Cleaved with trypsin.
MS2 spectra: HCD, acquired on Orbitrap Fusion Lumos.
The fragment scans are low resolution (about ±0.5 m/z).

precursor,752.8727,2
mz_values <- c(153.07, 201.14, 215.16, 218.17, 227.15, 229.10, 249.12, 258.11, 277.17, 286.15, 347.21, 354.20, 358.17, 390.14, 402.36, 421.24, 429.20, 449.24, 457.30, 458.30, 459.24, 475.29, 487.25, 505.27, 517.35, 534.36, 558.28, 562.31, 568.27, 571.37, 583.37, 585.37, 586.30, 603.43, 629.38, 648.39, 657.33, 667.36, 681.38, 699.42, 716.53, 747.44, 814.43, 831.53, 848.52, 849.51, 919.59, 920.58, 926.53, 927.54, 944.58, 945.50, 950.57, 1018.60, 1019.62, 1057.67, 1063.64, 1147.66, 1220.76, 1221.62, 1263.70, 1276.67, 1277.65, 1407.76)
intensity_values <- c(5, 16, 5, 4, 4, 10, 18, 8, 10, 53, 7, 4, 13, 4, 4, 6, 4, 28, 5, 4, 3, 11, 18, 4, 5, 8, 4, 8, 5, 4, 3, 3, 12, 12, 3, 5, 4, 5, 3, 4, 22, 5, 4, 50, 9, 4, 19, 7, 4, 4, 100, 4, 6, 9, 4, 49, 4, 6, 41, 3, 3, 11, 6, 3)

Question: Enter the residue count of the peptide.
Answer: Its length is 14 residues.

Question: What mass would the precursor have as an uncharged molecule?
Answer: 1503.731 Da, i.e. (m/z − 1.00728) × 2.

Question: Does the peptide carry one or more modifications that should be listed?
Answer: No modification to report.

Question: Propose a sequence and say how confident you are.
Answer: PMEEVATVMDAIAK
ID confidence: 99%

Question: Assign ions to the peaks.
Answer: [(831.53, "y8-NH3"), (919.59, "y9"), (487.25, "b4"), (201.14, "a2 or y2-NH3"), (358.17, "b3"), (586.30, "b5"), (1276.67, "y12"), (229.10, "b2"), (1018.60, "y10"), (848.52, "y8"), (920.58, "y9 isotope"), (1147.66, "y11"), (1277.65, "y12 isotope"), (568.27, "b5-H2O"), (747.44, "y7"), (648.39, "y6"), (517.35, "y5"), (657.33, "b6"), (849.51, "y8 isotope"), (218.17, "y2"), (558.28, "a5"), (402.36, "y4"), (1019.62, "y10 isotope"), (629.38, "a6"), (1407.76, "y13")]

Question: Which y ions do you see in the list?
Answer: y2, y4, y5, y6, y7, y8, y9, y10, y11, y12 and y13.

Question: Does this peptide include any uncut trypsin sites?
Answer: None were missed.